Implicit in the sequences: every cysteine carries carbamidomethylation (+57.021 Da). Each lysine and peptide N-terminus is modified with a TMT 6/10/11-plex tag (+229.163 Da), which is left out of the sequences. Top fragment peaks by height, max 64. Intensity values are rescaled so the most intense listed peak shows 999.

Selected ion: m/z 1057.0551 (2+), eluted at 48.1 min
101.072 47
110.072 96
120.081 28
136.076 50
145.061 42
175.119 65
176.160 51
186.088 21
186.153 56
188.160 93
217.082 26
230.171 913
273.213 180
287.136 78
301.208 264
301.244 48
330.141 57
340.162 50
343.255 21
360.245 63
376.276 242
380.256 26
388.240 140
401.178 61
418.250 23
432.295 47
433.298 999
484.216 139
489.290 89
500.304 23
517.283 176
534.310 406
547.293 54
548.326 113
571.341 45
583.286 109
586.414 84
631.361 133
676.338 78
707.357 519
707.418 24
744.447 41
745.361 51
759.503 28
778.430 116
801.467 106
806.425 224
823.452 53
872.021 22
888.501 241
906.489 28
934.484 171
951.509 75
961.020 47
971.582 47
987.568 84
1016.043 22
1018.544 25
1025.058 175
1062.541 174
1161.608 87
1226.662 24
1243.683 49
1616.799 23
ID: ASEW[+3.9949]VQQVSGLM[+15.9949]DGK
Match confidence: probable, 90%
Bond coverage: 11 of 14 | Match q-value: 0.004 | Species: Mus musculus | Neutral mass: 2112.096 Da
Peak annotations: 101.07 is imm. Q, 145.06 is int SG, 217.08 is int SE, 230.17 is intact tag, 273.21 is a1, 301.21 is b1, 360.25 is a2, 376.28 is y1, 388.24 is b2, 433.30 is y2, 489.29 is a3, 517.28 is b3, 548.33 is y3, 631.36 is y4-64, 707.36 is b4, 744.45 is y5-64, 778.43 is a5, 801.47 is y6-64, 806.43 is b5, 888.50 is y7-64, 906.49 is a6, 934.48 is b6, 987.57 is y8-64, 1025.06 is parent-64(2+), 1062.54 is b7, 1161.61 is b8, 1243.68 is y10-64

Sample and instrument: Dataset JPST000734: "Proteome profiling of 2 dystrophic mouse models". The sample was obtained from Mus musculus. Conditions of this sample: strain: C57BL/6 background; material: tibialis anterior muscle; health: mixed: healthy and Duchenne muscular dystrophy models; time: 16 weeks of age; multiplexed genotypes: wild type, mdx, mdx52 (3 mice each); fraction: IEF fraction 38. The protein sample was treated with trypsin for digestion. The instrument was Q Exactive, and the fragmentation method was HCD.